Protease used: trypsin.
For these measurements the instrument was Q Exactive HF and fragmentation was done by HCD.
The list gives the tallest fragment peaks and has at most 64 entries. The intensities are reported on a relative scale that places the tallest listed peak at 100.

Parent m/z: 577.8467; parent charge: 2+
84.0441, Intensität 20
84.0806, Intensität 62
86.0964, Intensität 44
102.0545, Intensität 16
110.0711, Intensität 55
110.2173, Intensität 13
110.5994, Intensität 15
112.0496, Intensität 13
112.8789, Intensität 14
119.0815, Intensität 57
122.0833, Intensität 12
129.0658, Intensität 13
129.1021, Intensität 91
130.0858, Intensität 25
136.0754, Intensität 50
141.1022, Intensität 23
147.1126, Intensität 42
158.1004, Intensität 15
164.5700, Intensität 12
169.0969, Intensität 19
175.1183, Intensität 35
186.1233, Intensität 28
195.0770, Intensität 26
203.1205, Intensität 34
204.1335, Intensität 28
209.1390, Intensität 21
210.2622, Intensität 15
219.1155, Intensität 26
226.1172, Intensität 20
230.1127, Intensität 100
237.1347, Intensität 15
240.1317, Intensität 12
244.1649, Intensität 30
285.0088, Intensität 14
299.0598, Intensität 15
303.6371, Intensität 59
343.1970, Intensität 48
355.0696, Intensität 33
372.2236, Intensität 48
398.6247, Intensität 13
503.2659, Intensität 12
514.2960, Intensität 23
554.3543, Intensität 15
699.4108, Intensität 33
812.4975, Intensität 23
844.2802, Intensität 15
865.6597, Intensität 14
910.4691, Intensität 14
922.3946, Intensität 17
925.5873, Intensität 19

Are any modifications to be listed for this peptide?
Yes. What should be reported: carbamidomethylation on K5.

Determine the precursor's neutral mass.
Neutral mass: 1153.679 Da; formula: (m/z − 1.00728) × 2.

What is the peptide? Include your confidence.
TQLIK(cam)AAPAGK (0.90)

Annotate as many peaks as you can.
84.0441 -> Imm-Q-NH3; 84.0806 -> Imm-K-NH3; 86.0964 -> Imm-L/I; 129.1021 -> y1-H2O; 130.0858 -> y1-NH3; 147.1126 -> y1; 186.1233 -> y2-H2O; 204.1335 -> y2; 226.1172 -> internal PAG; 230.1127 -> b2; 240.1317 -> internal AAP; 343.1970 -> b3; 372.2236 -> y4; 514.2960 -> y6; 699.4108 -> y7; 812.4975 -> y8; 925.5873 -> y9

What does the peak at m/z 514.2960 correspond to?
Ion: y6. m/z: 514.2960. Corresponds to the last 6 residues (AAPAGK), charge 1+.

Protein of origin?
Small ribosomal subunit protein uS7m (MRPS7, Q9Y2R9, Homo sapiens), residues 71 to 81.

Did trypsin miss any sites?
No site was missed.